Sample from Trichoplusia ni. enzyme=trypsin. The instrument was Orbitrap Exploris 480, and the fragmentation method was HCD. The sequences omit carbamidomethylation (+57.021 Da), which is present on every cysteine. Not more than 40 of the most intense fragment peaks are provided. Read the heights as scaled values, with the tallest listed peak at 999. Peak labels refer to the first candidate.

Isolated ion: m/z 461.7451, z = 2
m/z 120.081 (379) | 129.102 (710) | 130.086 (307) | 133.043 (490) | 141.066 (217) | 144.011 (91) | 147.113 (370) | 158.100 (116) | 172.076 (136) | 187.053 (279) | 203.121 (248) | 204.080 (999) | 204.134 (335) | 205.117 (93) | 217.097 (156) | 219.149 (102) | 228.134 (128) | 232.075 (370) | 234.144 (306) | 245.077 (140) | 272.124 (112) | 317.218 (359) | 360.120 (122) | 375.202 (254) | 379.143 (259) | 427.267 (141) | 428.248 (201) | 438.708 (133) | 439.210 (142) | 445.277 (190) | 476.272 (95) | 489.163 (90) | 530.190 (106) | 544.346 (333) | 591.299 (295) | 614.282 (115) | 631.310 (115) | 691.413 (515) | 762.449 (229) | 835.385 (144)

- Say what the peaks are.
  - immonium F, 120.081
- y1-H2O+, 129.102
- y1-NH3+, 130.086
- a1+, 133.043
- y1+, 147.113
- a2+, 204.080
- y2+, 204.134
- VQ internal, 228.134
- b2+, 232.075
- y3+, 317.218
- FVQ internal, 375.202
- b3+, 379.143
- y4-H2O+, 427.267
- y4-NH3+, 428.248
- y4+, 445.277
- y5+, 544.346
- y6+, 691.413
- y7+, 762.449

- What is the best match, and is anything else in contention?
  #1 CAFVQLGK | high

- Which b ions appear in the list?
  b2 and b3.